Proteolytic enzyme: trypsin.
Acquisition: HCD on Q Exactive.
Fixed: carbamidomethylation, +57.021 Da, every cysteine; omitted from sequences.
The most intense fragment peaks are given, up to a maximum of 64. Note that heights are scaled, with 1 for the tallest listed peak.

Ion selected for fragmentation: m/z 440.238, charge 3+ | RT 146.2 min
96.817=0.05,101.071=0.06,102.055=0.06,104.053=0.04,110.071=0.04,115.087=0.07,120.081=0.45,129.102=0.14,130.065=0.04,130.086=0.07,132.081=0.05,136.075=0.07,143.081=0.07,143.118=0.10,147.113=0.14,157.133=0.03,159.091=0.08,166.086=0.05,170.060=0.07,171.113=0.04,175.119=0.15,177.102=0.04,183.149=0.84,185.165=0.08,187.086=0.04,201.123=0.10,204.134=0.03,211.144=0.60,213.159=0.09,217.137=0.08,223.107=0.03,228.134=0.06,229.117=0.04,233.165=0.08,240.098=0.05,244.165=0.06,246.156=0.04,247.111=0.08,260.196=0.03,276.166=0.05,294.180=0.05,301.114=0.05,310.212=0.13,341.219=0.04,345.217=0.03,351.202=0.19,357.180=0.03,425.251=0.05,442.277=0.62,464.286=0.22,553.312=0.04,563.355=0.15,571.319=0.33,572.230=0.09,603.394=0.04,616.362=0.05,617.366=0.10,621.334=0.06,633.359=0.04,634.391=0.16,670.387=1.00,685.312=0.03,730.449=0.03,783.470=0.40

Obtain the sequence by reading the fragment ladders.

The precursor ion at m/z 440.238 carries charge 3+, so its neutral mass is 1317.692 Da.

With water plus a proton (19.018) as the starting point, the y ladder from the C-terminus reads:
y1 147.113: +128.095 = K
y2 294.180: +147.067 = F
y3 351.202: +57.022 = G
y4 464.286: +113.084 = L/I
y5 563.355: +99.069 = V
y6 634.391: +71.036 = A
Subtracting the last y ion from MH+: 684.31 = a gap, not read here

In the b series, reading runs from the N-terminus and begins at a proton (1.007):
b2 143.081: +142.074 = tentatively A + A
b 572.230: +429.149 = a gap, not read here
b 685.312: +113.082 = L/I

Combined: (142.074 Da)(429.149 Da)LAVLGFK. These steps give only the mass of each gap. Leu and Ile weigh the same, so both are written L.

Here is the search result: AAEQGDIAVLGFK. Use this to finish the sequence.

142.074 Da is AA, whose residues add up to 142.074.
429.149 Da is EQGD, whose residues add up to 429.150.
Calculated mass 1317.693 Da; observed 1317.692 Da.

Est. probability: 0.99
Peaks accounted for: 147.113 y1, 294.180 y2, 351.202 y3, 464.286 y4, 563.355 y5, 634.391 y6, 143.081 b2, 572.230 b6, 685.312 b7, 129.102 y1-H2O, 130.086 y1-NH3, 617.366 y6-NH3, 730.449 y7-NH3, 115.087 a2, 301.114 internal QGD, 341.219 internal AVLG, 101.071 imm Q, 102.055 imm E, 120.081 imm F